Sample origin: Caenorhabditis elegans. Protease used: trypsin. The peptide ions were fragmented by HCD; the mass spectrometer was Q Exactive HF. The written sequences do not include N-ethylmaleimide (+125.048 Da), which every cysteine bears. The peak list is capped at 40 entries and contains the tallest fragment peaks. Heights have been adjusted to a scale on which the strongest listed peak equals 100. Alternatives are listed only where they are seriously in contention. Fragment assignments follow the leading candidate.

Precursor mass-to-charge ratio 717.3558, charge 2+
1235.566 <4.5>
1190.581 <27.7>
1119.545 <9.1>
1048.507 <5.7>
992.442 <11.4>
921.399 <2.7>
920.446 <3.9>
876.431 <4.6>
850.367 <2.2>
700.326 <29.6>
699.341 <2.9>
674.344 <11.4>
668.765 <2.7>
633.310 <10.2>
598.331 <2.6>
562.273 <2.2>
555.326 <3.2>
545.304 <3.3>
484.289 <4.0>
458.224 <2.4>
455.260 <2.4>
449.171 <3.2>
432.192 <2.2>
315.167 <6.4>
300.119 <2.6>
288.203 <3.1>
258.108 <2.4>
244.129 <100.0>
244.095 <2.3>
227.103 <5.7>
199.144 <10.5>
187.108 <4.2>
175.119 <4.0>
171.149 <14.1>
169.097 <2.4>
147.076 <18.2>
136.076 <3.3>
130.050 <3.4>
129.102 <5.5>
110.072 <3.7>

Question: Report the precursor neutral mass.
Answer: 1432.697 Da, calculated as (m/z − 1.00728) × 2.

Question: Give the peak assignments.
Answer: 110.072 = immonium H, 130.050 = y1-NH3, 147.076 = y1, 169.097 = internal-AP, 171.149 = a2, 199.144 = b2, 227.103 = y2-NH3, 244.129 = y2, 315.167 = y3, 562.273 = internal-PHQQA, 633.310 = internal-PHQQAA, 876.431 = y8, 920.446 = b8, 1048.507 = b9, 1119.545 = b10, 1190.581 = b11, 1235.566 = y11

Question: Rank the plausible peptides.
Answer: VVTEEPHQQAAPQ
Certainty: 99%

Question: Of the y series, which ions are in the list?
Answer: y1, y2, y3, y8 and y11.

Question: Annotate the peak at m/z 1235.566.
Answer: At m/z 1235.566 the ion is y11, which denotes the last 11 residues (TEEPHQQAAPQ), charge 1+.